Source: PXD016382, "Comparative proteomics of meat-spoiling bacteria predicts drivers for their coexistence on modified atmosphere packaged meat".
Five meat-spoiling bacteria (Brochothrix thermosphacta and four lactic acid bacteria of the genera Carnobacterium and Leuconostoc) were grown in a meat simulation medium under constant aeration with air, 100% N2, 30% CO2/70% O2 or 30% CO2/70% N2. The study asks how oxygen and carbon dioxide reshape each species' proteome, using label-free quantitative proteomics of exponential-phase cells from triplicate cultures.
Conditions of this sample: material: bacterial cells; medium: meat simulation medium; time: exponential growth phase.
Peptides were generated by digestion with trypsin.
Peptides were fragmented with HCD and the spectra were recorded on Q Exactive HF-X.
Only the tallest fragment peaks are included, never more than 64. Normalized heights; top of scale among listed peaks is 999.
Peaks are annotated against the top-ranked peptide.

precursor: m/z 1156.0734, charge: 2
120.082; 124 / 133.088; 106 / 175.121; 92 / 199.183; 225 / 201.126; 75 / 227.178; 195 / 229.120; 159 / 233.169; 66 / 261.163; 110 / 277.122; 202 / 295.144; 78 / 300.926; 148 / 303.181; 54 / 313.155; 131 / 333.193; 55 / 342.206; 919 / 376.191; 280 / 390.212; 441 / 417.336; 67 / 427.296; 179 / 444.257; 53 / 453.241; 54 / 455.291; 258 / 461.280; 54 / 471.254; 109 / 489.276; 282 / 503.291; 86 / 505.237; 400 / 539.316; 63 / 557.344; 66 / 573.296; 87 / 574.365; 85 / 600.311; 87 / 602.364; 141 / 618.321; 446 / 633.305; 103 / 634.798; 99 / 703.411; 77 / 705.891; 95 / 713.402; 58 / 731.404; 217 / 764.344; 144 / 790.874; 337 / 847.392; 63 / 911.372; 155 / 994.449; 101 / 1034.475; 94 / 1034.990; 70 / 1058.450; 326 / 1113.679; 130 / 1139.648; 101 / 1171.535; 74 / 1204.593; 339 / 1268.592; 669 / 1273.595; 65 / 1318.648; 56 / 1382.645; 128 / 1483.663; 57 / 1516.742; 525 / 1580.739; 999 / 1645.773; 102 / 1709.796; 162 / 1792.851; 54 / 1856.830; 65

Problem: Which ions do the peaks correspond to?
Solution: 175.121: y1 +R | 303.181: y3 +GA | 390.212: y4 +S | 505.237: y5 +D | 633.305: y6 +Q | 764.344: y7 +M | 911.372: y8 +M[Oxidation] | 1058.450: y9 +F | 1171.535: y10 +I | 1268.592: y11 +P | 634.798: y11^2 | 1382.645: y12 +N | 1580.739: y14 +PT | 790.874: y14^2 | 1709.796: y15 +E | 1856.830: y16 +F | 227.178: b2 +LI | 342.206: b3 +D | 455.291: b4 +L | 602.364: b5 +F | 731.404: b6 +E | 994.449: y9-CH4SO | 1204.593: y11-CH4SO | 1516.742: y14-CH4SO | 1645.773: y15-CH4SO | 1792.851: y16-CH4SO | 1034.475: y18-NH3^2 | 713.402: b6-H2O | 199.183: a2 | 427.296: a4 | 574.365: a5 | 703.411: a6 | 201.126: int. ID-CO | 229.120: int. ID | 233.169: int. LF-CO | 261.163: int. LF | 277.122: int. FE | 295.144: int. PTN-H2O | 313.155: int. PTN | 376.191: int. DLF | 489.276: int. IDLF | 120.082: Imm-F

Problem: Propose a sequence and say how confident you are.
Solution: LIDLFEPTNPIFM[Oxidation]MQDSGAR - very strong, 98%

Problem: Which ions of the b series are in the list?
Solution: b2, b3, b4, b5 and b6.

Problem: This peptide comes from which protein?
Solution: DNA-directed RNA polymerase subunit beta' (rpoC, A0AB35G0Q7, Leuconostoc gelidum), residues 717 to 736 (not unique: other genes encoding it, 1).